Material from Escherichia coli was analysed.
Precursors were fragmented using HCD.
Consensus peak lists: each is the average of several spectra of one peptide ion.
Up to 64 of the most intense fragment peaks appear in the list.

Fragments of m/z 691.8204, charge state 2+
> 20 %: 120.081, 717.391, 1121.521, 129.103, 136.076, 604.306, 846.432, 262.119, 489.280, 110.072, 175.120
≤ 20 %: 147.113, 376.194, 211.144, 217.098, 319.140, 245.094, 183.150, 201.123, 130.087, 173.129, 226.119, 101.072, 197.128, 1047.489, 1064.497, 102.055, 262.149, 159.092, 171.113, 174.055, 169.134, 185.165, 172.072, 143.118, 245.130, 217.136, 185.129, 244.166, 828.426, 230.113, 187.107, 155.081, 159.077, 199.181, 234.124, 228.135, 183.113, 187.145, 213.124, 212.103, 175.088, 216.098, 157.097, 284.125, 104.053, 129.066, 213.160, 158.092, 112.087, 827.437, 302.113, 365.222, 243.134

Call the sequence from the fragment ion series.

Charge 2+ and m/z 691.8204 put the neutral mass of the precursor at 1381.626 Da.

y ions in order from the C-terminus, measured from water plus a proton (19.018):
y1 175.120: +156.102 = R
y2 262.149: +87.029 = S
y3 376.194: +114.045 = N
y4 489.280: +113.086 = L/I
y5 604.306: +115.026 = D
y6 717.391: +113.085 = L/I
y7 846.432: +129.041 = E
y ion 1064.497: +218.065 = a gap that could be A + M(+15.99), or M + S
From the last y ion to the whole peptide (MH+): 318.14 = an unresolved gap

The b ladder begins at 1.007 (a proton) and is read from the N-terminus:
b2 262.119: +261.112 = a gap that could be F + N
b3 319.140: +57.021 = G

Partial sequence: <gap 261.112>G<gap 218.065>ELDLNSR. L is written for L/I.

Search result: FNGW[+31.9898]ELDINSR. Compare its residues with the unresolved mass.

261.112 Da is FN, whose residues add up to 261.111.
218.065 Da is W[+31.9898], whose residues add up to 218.069.
Calculated mass 1381.626 Da; observed 1381.626 Da.

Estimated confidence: confident
Peak assignments: 175.12 y1 +R, 262.15 y2 +S, 376.19 y3 +N, 489.28 y4 +I, 604.31 y5 +D, 717.39 y6 +L, 846.43 y7 +E, 1064.50 y8 +W[+31.9898], 262.12 b2 +FN, 319.14 b3 +G, 158.09 y1-NH3, 828.43 y7-H2O, 245.09 b2-NH3, 302.11 b3-NH3, 234.12 a2, 172.07 internal NG, 228.14 internal IN, 243.13 internal EL, 102.06 immonium E, 112.09 immonium R-NH3, 120.08 immonium F, 159.09 immonium W